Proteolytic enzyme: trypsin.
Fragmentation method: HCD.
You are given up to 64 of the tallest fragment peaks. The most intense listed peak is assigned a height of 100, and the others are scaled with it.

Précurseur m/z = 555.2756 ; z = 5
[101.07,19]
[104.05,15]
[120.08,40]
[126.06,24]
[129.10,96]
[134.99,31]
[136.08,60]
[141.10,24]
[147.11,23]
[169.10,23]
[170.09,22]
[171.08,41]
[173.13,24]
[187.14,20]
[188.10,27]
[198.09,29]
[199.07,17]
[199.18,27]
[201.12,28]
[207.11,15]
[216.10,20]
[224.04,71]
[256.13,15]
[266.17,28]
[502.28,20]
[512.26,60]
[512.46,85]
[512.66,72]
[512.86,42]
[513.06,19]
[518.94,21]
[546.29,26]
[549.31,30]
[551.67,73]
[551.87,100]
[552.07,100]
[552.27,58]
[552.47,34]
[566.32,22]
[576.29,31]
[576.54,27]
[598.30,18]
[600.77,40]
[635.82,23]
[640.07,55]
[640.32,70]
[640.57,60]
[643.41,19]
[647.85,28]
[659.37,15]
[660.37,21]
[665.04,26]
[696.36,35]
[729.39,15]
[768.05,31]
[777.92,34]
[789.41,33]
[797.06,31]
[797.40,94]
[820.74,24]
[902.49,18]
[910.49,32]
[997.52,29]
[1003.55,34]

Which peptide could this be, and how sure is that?
QSPASPERDYSPYYKTIEELRDK (prob. 99%)

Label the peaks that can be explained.
101.07 is a(1)+, 129.10 is y(1)-H2O+, 136.08 is immonium Y, 147.11 is y(1)+, 188.10 is a(2)+, 198.09 is b(2)-H2O+, 199.07 is b(2)-NH3+, 216.10 is b(2)+, 256.13 is SPA internal, 266.17 is y(4)++, 512.26 is y(21)^5, 512.46 is y(21)^5 isotope, 512.66 is y(21)^5 2nd isotope, 512.86 is y(21)^5 3rd isotope, 518.94 is y(12)+++, 551.67 is parent-H2O^5, 551.87 is parent-NH3^5, 552.07 is parent-NH3^5 isotope, 552.27 is parent-NH3^5 2nd isotope, 552.47 is parent-NH3^5 3rd isotope, 566.32 is y(9)++, 600.77 is b(11)-H2O++, 647.85 is y(10)++, 660.37 is y(5)+, 729.39 is y(11)++, 768.05 is y(18)+++, 777.92 is y(12)++, 789.41 is y(6)+, 797.06 is y(19)+++, 820.74 is y(20)+++, 902.49 is y(7)+, 1003.55 is y(8)+